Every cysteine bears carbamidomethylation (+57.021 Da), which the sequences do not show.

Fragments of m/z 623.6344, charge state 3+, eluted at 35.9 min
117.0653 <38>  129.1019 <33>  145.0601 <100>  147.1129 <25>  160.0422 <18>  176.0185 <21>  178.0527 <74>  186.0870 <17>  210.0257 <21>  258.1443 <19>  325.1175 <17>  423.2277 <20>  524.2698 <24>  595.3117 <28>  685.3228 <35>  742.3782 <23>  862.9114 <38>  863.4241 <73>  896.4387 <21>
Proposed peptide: SGGGQLETDKSDVATFEK - very likely
Modifications: none
Precursor error: +0.8 ppm
Matched intensity: 62%
Cleavages seen: 7 of 17
Neutral mass: 1867.881 Da
Residues whose order the peaks leave open: S1-G2, G3-L6, E7-K10, S11-V13, F16-E17
Assignments:
a2: 117.0653
y1-H2O: 129.1019
b2: 145.0601
y1: 147.1129
int. GQ: 186.0870
y2-H2O: 258.1443
y3: 423.2277
y4: 524.2698
y5: 595.3117
y12²⁺: 685.3228
y16²⁺: 862.9114
y8: 896.4387

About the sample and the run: Conditions of this sample: organism: Medusavirus; material: purified virus particles; extract: whole virion proteins, tryptic digest; genome: AP018495. Enzyme: trypsin. Run on Q Exactive Plus.